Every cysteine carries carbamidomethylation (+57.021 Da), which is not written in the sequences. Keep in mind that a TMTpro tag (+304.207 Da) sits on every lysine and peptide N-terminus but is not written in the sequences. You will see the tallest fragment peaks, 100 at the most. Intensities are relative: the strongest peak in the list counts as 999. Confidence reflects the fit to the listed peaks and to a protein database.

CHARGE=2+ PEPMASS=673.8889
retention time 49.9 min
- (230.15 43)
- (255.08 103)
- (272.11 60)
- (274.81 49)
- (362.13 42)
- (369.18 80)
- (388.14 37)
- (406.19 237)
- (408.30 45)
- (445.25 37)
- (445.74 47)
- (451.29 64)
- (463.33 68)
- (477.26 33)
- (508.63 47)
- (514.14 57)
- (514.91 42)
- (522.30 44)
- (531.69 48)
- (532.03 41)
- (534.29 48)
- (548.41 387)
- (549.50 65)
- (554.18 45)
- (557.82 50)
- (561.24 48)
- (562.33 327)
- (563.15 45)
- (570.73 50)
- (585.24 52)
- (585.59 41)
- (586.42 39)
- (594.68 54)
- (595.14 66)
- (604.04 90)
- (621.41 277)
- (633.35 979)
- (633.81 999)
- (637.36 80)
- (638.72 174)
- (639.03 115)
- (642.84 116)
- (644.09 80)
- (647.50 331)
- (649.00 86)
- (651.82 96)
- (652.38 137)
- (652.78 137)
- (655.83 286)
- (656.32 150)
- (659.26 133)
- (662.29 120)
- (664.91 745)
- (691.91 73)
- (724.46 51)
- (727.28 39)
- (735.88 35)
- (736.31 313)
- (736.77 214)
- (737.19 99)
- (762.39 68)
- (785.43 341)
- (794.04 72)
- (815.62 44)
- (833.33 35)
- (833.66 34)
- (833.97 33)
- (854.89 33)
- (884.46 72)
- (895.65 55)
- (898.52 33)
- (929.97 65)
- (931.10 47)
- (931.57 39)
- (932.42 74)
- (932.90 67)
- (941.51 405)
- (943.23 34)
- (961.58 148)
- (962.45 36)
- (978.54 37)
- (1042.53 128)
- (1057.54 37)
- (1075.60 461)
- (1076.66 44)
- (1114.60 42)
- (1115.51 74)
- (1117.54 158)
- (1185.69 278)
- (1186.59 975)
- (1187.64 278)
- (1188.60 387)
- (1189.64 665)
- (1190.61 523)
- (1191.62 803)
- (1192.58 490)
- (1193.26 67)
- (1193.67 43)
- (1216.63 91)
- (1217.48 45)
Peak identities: 272.11 y2, 585.24 y6, 785.43 y8, 884.46 y9, 941.51 y10, 406.19 b1, 463.33 b2, 562.33 b3, 762.39 b5, 961.58 b8, 1075.60 b9, 255.08 y2-NH3, 369.18 y3-NH3, 445.25 b2-H2O, 1057.54 b9-H2O, 534.29 a3, 664.91 precursor-H2O++, 563.15 b3 isotope, 962.45 b8 isotope, 1076.66 b9 isotope
Candidates, best first: {"TGVLSAGANPR": 0.99}
Formula: C51[13C]7H100N16[15N]2O18
Share of listed intensity explained: 22%
Bonds covered: 6 of 10
Protein: Gamma-glutamyltranspeptidase (KY5_6763, A0A291QJ89)
Taxon: Streptomyces formicae
Neutral mass: 1345.763 Da
Order taken from the database: L4-S5, A6-A8, P10-R11

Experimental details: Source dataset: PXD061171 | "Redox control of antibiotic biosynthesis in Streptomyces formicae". Taxonomy: Streptomyces formicae. The sample: material: whole-cell biomass; medium: SFM agar; time: 5 days growth. The proteins had been digested by trypsin. Instrument and fragmentation method: Orbitrap Eclipse, CID. Fragment m/z values are accurate only to about 0.5.